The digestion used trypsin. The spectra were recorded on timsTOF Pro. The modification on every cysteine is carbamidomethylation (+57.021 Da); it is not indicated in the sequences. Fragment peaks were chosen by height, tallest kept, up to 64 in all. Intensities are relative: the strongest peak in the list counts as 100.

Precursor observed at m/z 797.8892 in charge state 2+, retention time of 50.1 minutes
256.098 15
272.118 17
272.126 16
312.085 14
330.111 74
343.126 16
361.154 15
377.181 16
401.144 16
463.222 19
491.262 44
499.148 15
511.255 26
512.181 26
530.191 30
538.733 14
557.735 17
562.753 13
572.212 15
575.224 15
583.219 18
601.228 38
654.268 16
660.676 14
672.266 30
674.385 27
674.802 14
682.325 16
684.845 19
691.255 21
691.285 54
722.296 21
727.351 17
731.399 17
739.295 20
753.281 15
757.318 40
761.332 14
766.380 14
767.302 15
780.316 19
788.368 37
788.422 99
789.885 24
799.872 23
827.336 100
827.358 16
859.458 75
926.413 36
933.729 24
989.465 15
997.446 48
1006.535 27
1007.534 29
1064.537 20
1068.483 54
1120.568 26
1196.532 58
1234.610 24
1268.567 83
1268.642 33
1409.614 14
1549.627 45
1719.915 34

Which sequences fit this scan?
NVM(ox)NGGFAGGALISDR
Confidence: very high

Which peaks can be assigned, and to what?
y3 377.181, y6 674.385, y7 731.399, y8 788.422, y9 859.458, y10 1006.535, y12 1120.568, y13 1234.610, b3 361.154, y14-H2O 2+ 682.325, b6-NH3 572.212, y10 isotope 1007.534

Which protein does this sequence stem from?
Peptidase S1 domain-containing protein (LOC110506425, A0A8C7WD04, Oncorhynchus mykiss), residues 65 to 80; the same sequence is also encoded elsewhere (other genes: 8).

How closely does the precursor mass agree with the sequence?
The calculated m/z comes out at 797.8857, for an error of +4.3 ppm.